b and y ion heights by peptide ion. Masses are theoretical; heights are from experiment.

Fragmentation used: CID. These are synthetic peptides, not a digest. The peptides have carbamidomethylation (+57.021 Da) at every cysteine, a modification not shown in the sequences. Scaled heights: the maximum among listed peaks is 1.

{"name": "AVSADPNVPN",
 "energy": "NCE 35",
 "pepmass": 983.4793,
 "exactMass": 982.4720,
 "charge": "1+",
 "msms": [[444.209,0.01,"b(5)"],[540.278,0.13,"y(5)"],[655.305,0.04,"y(6)"],[726.342,0.02,"y(7)"],[754.373,1.00,"b(8)"],[851.426,0.06,"b(9)"]]}

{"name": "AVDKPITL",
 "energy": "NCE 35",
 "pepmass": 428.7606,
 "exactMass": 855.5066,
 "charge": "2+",
 "msms": [[132.102,0.09,"y(1)"],[171.113,0.25,"b(2)"],[233.150,0.16,"y(2)"],[286.140,0.03,"b(3)"],[312.689,0.01,"b(6)^2+"],[346.234,0.02,"y(3)"],[363.213,0.23,"b(7)^2+"],[393.242,0.04,"y(7)^2+"],[414.235,0.07,"b(4)"],[443.286,0.04,"y(4)"],[511.287,0.01,"b(5)"],[571.381,0.05,"y(5)"],[624.372,0.22,"b(6)"],[686.408,1.00,"y(6)"],[725.419,0.40,"b(7)"]]}

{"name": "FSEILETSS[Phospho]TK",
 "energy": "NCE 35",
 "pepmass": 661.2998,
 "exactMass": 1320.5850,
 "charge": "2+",
 "msms": [[235.108,0.07,"b(2)"],[248.160,0.02,"y(2)"],[364.150,0.11,"b(3)"],[366.644,0.02,"y(6)^2+"],[415.159,0.17,"y(3)"],[423.186,0.03,"y(7)^2+"],[477.234,0.20,"b(4)"],[479.728,0.02,"y(8)^2+"],[502.191,0.08,"y(4)"],[544.250,0.04,"y(9)^2+"],[590.318,0.22,"b(5)"],[603.239,1.00,"y(5)"],[719.361,0.11,"b(6)"],[732.281,0.28,"y(6)"],[820.409,0.08,"b(7)"],[845.365,0.58,"y(7)"],[907.441,0.07,"b(8)"],[958.449,0.18,"y(8)"],[1087.492,0.11,"y(9)"],[1174.524,0.04,"y(10)"],[1175.487,0.04,"b(10)"]]}

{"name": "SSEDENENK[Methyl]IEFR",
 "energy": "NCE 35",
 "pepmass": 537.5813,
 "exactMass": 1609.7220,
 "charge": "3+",
 "msms": [[175.119,0.04,"y(1)"],[322.187,0.05,"y(2)"],[353.716,0.02,"y(5)^2+"],[410.737,0.06,"y(6)^2+"],[419.141,0.02,"b(4)"],[451.230,0.06,"y(3)"],[475.259,0.03,"y(7)^2+"],[524.215,0.04,"b(9)^2+"],[564.314,0.04,"y(4)"],[580.757,0.02,"b(10)^2+"],[596.801,0.10,"y(9)^2+"],[645.278,0.03,"b(11)^2+"],[654.315,0.38,"y(10)^2+"],[718.812,1.00,"b(12)^2+"],[762.352,0.09,"y(12)^2+"]]}

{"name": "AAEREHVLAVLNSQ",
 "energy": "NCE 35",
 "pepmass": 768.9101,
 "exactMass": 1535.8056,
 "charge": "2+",
 "msms": [[234.108,0.05,"y(2)"],[348.151,0.09,"y(3)"],[397.201,0.03,"b(7)^2+"],[428.225,0.02,"b(4)"],[453.743,0.06,"b(8)^2+"],[461.235,0.23,"y(4)"],[489.262,0.35,"b(9)^2+"],[490.780,0.03,"y(9)^2+"],[538.796,0.31,"b(10)^2+"],[555.301,0.01,"y(10)^2+"],[557.268,0.06,"b(5)"],[560.304,0.19,"y(5)"],[595.338,0.16,"b(11)^2+"],[631.341,0.14,"y(6)"],[633.352,0.06,"y(11)^2+"],[652.359,0.73,"b(12)^2+"],[694.327,0.21,"b(6)"],[695.875,0.63,"b(13)^2+"],[697.873,0.09,"y(12)^2+"],[733.392,0.04,"y(13)^2+"],[744.425,0.21,"y(7)"],[793.395,0.43,"b(7)"],[843.493,0.04,"y(8)"],[906.479,0.50,"b(8)"],[977.516,0.48,"b(9)"],[980.552,0.05,"y(9)"],[1076.585,1.00,"b(10)"],[1189.669,0.35,"b(11)"],[1303.712,0.06,"b(12)"]]}

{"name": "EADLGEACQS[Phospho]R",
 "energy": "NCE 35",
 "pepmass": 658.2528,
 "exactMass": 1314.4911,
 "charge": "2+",
 "msms": [[201.087,0.04,"b(2)"],[316.114,0.09,"b(3)"],[342.117,0.09,"y(2)"],[351.125,0.02,"y(5)^2+"],[415.647,0.05,"y(6)^2+"],[429.198,0.10,"b(4)"],[444.158,0.06,"y(7)^2+"],[470.176,0.10,"y(3)"],[486.219,0.10,"b(5)"],[500.700,0.20,"y(8)^2+"],[558.213,0.25,"y(9)^2+"],[593.732,0.07,"y(10)^2+"],[615.262,0.26,"b(6)"],[630.207,0.50,"y(4)"],[686.299,0.10,"b(7)"],[701.244,1.00,"y(5)"],[830.286,0.14,"y(6)"],[846.330,0.03,"b(8)"],[887.308,0.87,"y(7)"],[974.388,0.03,"b(9)"],[1000.392,0.12,"y(8)"],[1115.419,0.05,"y(9)"]]}

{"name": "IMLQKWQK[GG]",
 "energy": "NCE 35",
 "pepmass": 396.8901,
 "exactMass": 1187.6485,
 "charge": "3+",
 "msms": [[245.132,0.20,"b(2)"],[261.156,0.07,"y(1)"],[288.150,0.01,"y(3)^2+"],[352.198,0.02,"y(4)^2+"],[358.216,0.03,"b(3)"],[416.227,0.07,"y(5)^2+"],[464.757,0.03,"b(7)^2+"],[472.769,1.00,"y(6)^2+"],[538.289,0.42,"y(7)^2+"],[575.294,0.02,"y(3)"],[703.389,0.05,"y(4)"]]}

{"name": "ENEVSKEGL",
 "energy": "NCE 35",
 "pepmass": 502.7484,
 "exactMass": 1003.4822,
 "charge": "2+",
 "msms": [[189.123,0.08,"y(2)"],[244.093,0.05,"b(2)"],[318.166,0.03,"y(3)"],[373.135,0.08,"b(3)"],[408.690,0.09,"b(7)^2+"],[437.201,0.09,"b(8)^2+"],[438.227,0.06,"y(8)^2+"],[446.261,0.27,"y(4)"],[472.204,0.09,"b(4)"],[533.293,1.00,"y(5)"],[559.236,0.02,"b(5)"],[632.361,0.28,"y(6)"],[761.404,0.06,"y(7)"],[816.373,0.02,"b(7)"],[873.395,0.05,"b(8)"]]}

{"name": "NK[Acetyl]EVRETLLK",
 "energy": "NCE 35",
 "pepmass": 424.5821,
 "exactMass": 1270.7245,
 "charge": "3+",
 "msms": [[130.602,0.01,"y(2)^2+"],[147.113,0.03,"y(1)"],[260.197,0.02,"y(2)"],[285.156,0.22,"b(2)"],[335.188,0.02,"b(5)^2+"],[373.281,0.03,"y(3)"],[380.240,0.22,"y(6)^2+"],[399.709,0.27,"b(6)^2+"],[429.774,0.42,"y(7)^2+"],[450.233,0.03,"b(7)^2+"],[474.329,0.02,"y(4)"],[494.295,1.00,"y(8)^2+"],[506.775,0.05,"b(8)^2+"],[513.267,0.02,"b(4)"],[563.317,0.02,"b(9)^2+"],[579.348,0.37,"y(9)^2+"],[603.371,0.02,"y(5)"],[1012.542,0.02,"b(8)"]]}